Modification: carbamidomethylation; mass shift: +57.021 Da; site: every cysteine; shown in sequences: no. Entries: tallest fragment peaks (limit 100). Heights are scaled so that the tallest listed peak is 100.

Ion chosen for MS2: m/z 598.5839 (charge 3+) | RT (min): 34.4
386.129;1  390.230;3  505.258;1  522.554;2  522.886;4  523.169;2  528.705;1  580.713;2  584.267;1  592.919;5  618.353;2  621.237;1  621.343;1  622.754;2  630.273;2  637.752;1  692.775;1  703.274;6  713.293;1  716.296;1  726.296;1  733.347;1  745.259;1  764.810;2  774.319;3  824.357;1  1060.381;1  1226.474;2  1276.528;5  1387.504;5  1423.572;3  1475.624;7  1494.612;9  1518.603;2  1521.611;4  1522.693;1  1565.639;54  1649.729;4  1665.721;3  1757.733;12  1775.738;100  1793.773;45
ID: EVAAFAQFGSDLDAATK, carrying an iron(III) ion in place of three protons (+52.911 Da) at an undetermined site
Conf.: outside chance, 35%
Also possible: something else (favoured, 65%)
Observed mass: 1792.730 Da
Ion assignments:
390.230,y4
505.258,y5
522.554,y15³⁺
522.886,y15³⁺ 13C
592.919,precursor-NH3³⁺
618.353,y6
703.274,y13-H2O²⁺
774.319,y15-H2O²⁺
824.357,y16-NH3²⁺
1060.381,y10-NH3
1387.504,b13-NH3
1423.572,y13
1494.612,y14
1565.639,y15

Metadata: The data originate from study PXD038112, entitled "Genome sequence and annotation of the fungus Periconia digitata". The sample comes from Periconia digitata. Peptides were produced with trypsin as the protease. Instrument: timsTOF Pro.